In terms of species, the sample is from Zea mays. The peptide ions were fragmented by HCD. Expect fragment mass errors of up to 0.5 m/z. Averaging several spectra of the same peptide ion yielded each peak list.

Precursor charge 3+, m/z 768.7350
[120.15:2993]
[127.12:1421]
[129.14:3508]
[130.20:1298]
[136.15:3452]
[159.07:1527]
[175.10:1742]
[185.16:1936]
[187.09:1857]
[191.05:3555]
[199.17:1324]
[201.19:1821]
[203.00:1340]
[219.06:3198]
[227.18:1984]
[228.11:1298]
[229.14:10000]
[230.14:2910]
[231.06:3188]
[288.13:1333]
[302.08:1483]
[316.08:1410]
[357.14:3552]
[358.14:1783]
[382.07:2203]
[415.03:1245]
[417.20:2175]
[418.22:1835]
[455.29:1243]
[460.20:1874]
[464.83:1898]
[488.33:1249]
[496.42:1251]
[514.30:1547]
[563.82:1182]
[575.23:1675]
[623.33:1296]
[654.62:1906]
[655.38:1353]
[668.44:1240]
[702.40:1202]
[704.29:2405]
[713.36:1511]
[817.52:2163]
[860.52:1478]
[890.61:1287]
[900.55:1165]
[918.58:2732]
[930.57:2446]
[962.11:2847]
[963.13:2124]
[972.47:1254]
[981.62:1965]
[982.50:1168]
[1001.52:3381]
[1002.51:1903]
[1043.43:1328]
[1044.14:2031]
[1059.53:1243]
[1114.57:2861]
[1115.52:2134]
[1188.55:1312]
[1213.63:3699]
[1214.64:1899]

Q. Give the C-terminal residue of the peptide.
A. R = arginine.

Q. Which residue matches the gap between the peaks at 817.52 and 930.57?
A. The difference is 113.05, which corresponds to leucine or isoleucine (L/I), residue mass 113.08.

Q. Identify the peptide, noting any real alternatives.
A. M(+15.99)AYSPTTSHVVIAILEDATIR
Est. probability: 0.99

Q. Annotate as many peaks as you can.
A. 175.10 y1 | 288.13 y2 | 460.20 y4 | 231.06 y4++ | 575.23 y5 | 704.29 y6 | 817.52 y7 | 930.57 y8 | 1001.52 y9 | 1114.57 y10 | 1213.63 y11 | 918.58 y17++ | 962.11 y18++ | 1043.43 y19++ | 219.06 b2 | 382.07 b3 | 191.05 a2 | 136.15 Y immonium | 1002.51 y9 isotope | 1115.52 y10 isotope | 1214.64 y11 isotope

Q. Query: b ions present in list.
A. b2 and b3.

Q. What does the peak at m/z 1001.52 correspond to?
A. mz=1001.52; ion=y9; description=the last 9 residues (AILEDATIR), charge 1+